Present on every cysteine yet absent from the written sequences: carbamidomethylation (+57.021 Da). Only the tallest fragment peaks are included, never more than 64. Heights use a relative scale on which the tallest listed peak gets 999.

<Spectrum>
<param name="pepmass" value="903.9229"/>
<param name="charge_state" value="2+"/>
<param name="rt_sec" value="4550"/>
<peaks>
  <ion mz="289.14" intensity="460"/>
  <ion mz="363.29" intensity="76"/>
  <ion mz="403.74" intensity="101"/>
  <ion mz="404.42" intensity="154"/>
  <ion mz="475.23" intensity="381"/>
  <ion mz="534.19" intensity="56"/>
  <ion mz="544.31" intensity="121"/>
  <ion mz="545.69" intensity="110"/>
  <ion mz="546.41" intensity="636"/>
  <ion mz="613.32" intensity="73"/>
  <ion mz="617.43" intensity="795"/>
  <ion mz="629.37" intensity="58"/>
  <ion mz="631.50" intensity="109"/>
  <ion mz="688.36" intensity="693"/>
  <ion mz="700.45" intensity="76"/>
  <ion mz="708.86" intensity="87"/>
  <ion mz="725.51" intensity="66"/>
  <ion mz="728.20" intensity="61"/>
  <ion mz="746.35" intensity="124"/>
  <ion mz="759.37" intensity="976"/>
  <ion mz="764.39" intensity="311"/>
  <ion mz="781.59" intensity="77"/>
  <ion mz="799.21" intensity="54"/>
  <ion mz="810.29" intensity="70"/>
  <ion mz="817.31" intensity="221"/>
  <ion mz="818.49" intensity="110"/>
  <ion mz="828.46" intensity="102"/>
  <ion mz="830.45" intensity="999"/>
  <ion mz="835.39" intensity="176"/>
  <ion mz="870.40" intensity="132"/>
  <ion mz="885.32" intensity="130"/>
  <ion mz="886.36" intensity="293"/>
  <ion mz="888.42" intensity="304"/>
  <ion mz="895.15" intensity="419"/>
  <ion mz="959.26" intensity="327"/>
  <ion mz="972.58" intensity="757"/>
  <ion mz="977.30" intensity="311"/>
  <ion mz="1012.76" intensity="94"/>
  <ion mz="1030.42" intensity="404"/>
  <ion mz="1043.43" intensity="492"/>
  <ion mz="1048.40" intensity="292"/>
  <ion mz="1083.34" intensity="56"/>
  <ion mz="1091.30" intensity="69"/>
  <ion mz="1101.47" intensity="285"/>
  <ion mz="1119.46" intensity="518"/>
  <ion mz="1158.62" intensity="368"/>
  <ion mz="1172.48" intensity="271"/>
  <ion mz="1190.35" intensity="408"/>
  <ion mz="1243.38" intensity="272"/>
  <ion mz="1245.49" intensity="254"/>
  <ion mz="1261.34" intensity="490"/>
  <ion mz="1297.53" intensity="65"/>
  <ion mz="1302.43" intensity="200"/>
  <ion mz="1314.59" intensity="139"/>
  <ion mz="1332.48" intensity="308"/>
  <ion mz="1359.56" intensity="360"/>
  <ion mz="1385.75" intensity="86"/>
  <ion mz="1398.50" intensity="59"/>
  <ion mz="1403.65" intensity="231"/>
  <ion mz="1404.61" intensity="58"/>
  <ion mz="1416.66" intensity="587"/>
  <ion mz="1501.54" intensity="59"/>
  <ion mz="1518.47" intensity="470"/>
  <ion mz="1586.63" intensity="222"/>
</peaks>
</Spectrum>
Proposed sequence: GGYGGLGRGSDAAAAAADGGR
ID confidence: probable
Also possible: none close
Mods: none
Theoretical neutral mass: 1805.8405 Da
Intensity explained: 65%
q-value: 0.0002
Observed mass: 1805.831 Da
Fragment ions:
830.45	y10
759.37	y9
617.43	y7
688.36	y8
546.41	y6
1119.46	b13
1261.34	b15
1518.47	b18
289.14	y3
895.15	prec-H2O^2
1190.35	b14
1030.42	b12-H2O
475.23	y5
977.30	b11
1332.48	b16
1048.40	b12
1101.47	b13-H2O
1243.38	b15-H2O
1172.48	b14-H2O
1245.49	y14
1403.65	b17
1302.43	y15
404.42	y4
1314.59	b16-H2O
544.31	b7-H2O
545.69	y13^2
631.50	b15^2
1385.75	b17-H2O
700.45	b8-H2O
1501.54	b18-NH3
1398.50	y16-NH3
1404.61	b17+i
534.19	a7

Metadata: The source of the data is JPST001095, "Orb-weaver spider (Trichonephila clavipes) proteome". The biological material was derived from Trichonephila clavipes. The sample: material: dragline silk. Cleavage enzyme: trypsin. These spectra were measured on LTQ Orbitrap. Fragment masses are of low resolution, good to about 0.5 m/z.